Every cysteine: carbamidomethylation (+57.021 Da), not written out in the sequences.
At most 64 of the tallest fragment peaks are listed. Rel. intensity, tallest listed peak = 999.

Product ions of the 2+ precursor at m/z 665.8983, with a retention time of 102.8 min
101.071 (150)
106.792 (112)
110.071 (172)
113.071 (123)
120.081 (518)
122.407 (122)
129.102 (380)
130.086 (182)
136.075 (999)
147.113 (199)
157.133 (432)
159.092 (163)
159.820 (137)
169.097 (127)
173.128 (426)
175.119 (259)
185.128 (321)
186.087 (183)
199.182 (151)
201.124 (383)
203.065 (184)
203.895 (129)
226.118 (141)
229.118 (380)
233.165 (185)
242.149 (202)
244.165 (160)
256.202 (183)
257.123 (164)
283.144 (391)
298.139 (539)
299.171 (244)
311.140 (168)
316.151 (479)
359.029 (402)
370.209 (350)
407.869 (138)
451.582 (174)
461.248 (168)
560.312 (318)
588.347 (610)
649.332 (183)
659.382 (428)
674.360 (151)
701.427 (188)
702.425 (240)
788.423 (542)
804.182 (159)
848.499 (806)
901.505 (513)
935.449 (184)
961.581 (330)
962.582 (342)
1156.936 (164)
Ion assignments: 101.071 imm Q, 120.081 imm F, 157.133 a2, 175.119 y1, 185.128 b2, 242.149 b3, 257.123 int. AGQ, 299.171 int. GQI, 370.209 b4, 588.347 y6, 701.427 y7, 848.499 y8, 961.581 y9, 962.582 y9+i
Leading candidate: LAGQIFLGGSIVR, secure
Bonds covered: 7 of 12
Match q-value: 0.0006
From protein: Methanethiol oxidase (Selenbp1, P17563)
Organism: Mus musculus
Measured neutral mass: 1329.782 Da
Order taken from the database: L1-A2, G8-V12
Likely co-fragmented peptide: IDSILEVVQTGR/2 at m/z 665.37, with 229.118 b2, 316.151 b3, 461.248 y4, 560.312 y5, 659.382 y6, 788.423 y7, 901.505 y8

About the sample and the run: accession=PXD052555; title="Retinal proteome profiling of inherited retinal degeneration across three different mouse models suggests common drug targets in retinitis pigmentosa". The analysed material came from Mus musculus. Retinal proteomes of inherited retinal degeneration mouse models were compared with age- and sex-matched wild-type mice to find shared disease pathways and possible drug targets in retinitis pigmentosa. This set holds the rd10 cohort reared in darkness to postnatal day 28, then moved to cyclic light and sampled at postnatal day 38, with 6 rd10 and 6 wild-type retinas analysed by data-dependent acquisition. Digestion was done with trypsin. Instrument and fragmentation method: Q Exactive, HCD.